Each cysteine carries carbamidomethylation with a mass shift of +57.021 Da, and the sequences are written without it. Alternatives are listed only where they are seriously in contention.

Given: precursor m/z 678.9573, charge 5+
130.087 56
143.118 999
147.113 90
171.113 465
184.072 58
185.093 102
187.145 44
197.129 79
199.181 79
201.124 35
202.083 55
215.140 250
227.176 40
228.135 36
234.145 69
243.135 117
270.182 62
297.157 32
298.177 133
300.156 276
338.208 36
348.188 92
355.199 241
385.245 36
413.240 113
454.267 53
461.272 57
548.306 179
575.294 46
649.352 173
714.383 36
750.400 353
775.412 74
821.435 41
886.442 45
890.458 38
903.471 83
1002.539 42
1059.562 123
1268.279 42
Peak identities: 147.113 is y_1+ +K, 234.145 is y_2+ +S, 348.188 is y_3+ +N, 461.272 is y_4+ +L, 548.306 is y_5+ +S, 649.352 is y_6+ +T, 750.400 is y_7+ +T, 821.435 is y_8+ +A, 171.113 is b_2+ +GI, 300.156 is b_3+ +E, 413.240 is b_4+ +I, 130.087 is y_1-NH3+, 890.458 is y_9-H2O+, 143.118 is a_2+, 385.245 is a_4+, 184.072 is internal NS-H2O, 187.145 is internal LT-CO, 197.129 is internal PV, 199.181 is internal IL-CO, 201.124 is internal LS, 202.083 is internal NS, 215.140 is internal LT, 227.176 is internal IL, 228.135 is internal LN, 243.135 is internal IE
Interpretation: GIEILTDMSRPVELSDRETLLNSATTSLNSK
P(correct): 90%
Other contenders: none close
Modified residues: none
Theoretical neutral mass: 3389.7348 Da
Mass error: +4.5 ppm
Explained intensity: 77%
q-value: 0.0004
Source protein: T-complex protein 1 subunit delta (CCT4, P50991)
Taxon: Homo sapiens
Observed mass: 3389.750 Da
Stretches of unproven order: G1-I2, L5-S23

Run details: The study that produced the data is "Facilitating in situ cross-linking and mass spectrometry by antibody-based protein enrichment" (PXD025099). Sample: Homo sapiens. Digestion enzyme: trypsin. Fragment spectra were generated by HCD and measured on Q Exactive HF.